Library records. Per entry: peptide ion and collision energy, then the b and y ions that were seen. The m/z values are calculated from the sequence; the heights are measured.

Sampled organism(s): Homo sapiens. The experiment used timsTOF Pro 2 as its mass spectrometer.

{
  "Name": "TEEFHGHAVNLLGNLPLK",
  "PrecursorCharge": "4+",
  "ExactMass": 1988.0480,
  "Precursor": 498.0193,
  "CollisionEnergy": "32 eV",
  "mzs": [231.098,260.197,357.250,360.140,419.678,434.287,455.196,470.334,504.730,507.209,561.752,584.377,618.294,641.398,644.267,701.289,754.482,760.368,838.348,867.566,909.385,981.609,1008.453,1122.496],
  "intensities": [0.14,0.20,0.60,0.21,0.40,0.01,0.23,0.13,0.46,0.11,0.36,0.03,0.21,1.00,0.16,0.06,0.35,0.07,0.26,0.08,0.44,0.12,0.13,0.14],
  "label": ["b2","y2","y3","b3","b7++","y8++","b8++","y4","b9++","b4","b10++","y5","b11++","y6","b5","b6","y7","b14++","b7","y8","b8","y9","b9","b10"]
}

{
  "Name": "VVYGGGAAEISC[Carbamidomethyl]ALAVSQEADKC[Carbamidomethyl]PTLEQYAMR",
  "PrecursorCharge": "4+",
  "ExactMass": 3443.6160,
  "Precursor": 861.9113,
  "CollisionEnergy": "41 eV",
  "mzs": [419.229,476.250,506.250,533.272,540.260,554.776,604.309,634.792,668.318,675.346,756.353,791.871,797.361,804.389,856.393,910.445,917.473,920.422,963.938,1004.505,1011.493,1013.472,1048.991,1105.533,1108.546,1141.051,1164.535,1169.046,1221.067,1235.573,1264.583,1268.576,1348.657,1385.646,1419.694,1582.735],
  "intensities": [0.44,0.37,0.94,0.68,0.54,0.25,0.32,0.51,0.26,0.07,0.49,0.46,0.96,0.27,0.63,0.65,0.41,0.56,0.82,0.13,0.61,0.42,0.79,0.68,0.41,0.72,0.27,0.67,1.00,0.39,0.70,0.37,0.37,0.25,0.06,0.23],
  "label": ["b4","b5","y8++","b6","y4","y9++","b7","y10++","y5","b8","y12++","y13++","y6","b9","y14++","y7","b10","y15++","y16++","b11","y8","y17++","y18++","y19++","y9","y20++","b12","b23++","y21++","b13","y22++","y10","b14","y24++","b15","y13"]
}

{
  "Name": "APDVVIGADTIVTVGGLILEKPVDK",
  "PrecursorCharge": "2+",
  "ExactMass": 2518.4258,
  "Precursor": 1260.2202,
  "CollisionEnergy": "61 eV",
  "mzs": [383.193,458.261,482.261,586.356,595.345,652.366,715.398,723.404,828.483,838.430,939.478,941.567,1052.562,1168.694,1465.790],
  "intensities": [0.75,0.75,0.74,0.53,0.52,0.63,0.36,0.50,0.65,1.00,0.64,0.81,0.72,0.87,0.57],
  "label": ["b4","y4","b5","y5","b6","b7","y6","b8","y7","b9","b10","y8","b11","y11","b16"]
}

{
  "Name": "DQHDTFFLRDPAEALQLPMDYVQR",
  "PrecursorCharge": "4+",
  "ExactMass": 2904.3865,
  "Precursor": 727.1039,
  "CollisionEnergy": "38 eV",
  "mzs": [303.178,381.152,402.246,446.185,454.718,496.179,511.260,565.309,580.778,597.226,638.291,680.336,686.818,722.336,744.295,767.390,786.857,811.377,822.376,878.918,891.363,908.429,942.947,999.489,1004.447,1021.514,1149.572,1160.548,1275.575,1372.628,1572.708],
  "intensities": [0.25,0.21,0.27,0.36,0.34,0.14,0.15,0.30,0.27,0.18,0.50,0.27,0.29,0.18,0.09,0.08,0.71,0.75,0.20,0.09,0.10,1.00,0.17,0.14,0.14,0.14,0.13,0.14,0.22,0.18,0.17],
  "label": ["y2","b3","y3","b7++","y7++","b4","y8++","y4","b9++","b5","b10++","y5","b11++","b12++","b6","y13++","b13++","y6","b14++","b15++","b7","y7","b16++","b17++","b8","y8","y9","b9","b10","b11","b13"]
}

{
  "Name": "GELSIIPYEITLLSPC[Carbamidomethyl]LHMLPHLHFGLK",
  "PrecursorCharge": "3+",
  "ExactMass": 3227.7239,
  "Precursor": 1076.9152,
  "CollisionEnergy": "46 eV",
  "mzs": [300.155,387.187,500.271,601.346,613.356,710.408,714.430,850.450,873.472,893.966,948.541,950.508,1002.514,1007.050,1019.040,1057.574,1061.625,1114.116,1115.598,1178.637,1260.169,1308.695,1329.725,1365.237,1421.779,1465.295],
  "intensities": [0.22,0.30,0.79,0.24,1.00,0.48,0.30,0.21,0.21,0.45,0.51,0.04,0.29,0.19,0.32,0.28,0.24,0.20,0.36,0.36,0.17,0.60,0.20,0.23,0.25,0.22],
  "label": ["b3","b4","b5","y5","b6","b7","y6","y14++","b8","y15++","y8","y16++","b9","y17++","b18++","y18++","y9","y19++","b10","y20++","y21++","y22++","y11","y23++","y24++","y25++"]
}

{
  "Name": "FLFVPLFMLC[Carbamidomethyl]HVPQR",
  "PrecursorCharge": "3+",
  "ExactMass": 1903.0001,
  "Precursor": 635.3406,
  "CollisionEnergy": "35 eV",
  "mzs": [261.160,400.230,408.228,507.297,594.294,636.358,699.363,796.388,822.431,909.472,1040.513,1397.718],
  "intensities": [0.40,0.46,0.43,0.67,0.54,0.42,0.72,0.62,0.17,0.31,1.00,0.43],
  "label": ["b2","y3","b3","b4","y9++","y5","y11++","y6","y13++","y7","y8","y11"]
}

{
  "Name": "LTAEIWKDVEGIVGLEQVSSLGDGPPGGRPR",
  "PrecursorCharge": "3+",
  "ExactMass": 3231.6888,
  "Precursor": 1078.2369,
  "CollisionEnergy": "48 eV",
  "mzs": [397.225,528.303,714.382,793.443,877.472,889.961,939.495,957.504,965.491,996.037,1024.548,1056.572,1078.068,1078.575,1196.117,1260.164,1353.204],
  "intensities": [0.81,0.90,0.68,0.41,0.10,1.00,0.48,0.76,0.82,0.65,0.49,0.68,0.67,0.87,0.74,0.62,0.78],
  "label": ["y8++","b5","b6","y8","b16++","y18++","y19++","b8","y10","y20++","y21++","b9","b20++","y11","y24++","y25++","y26++"]
}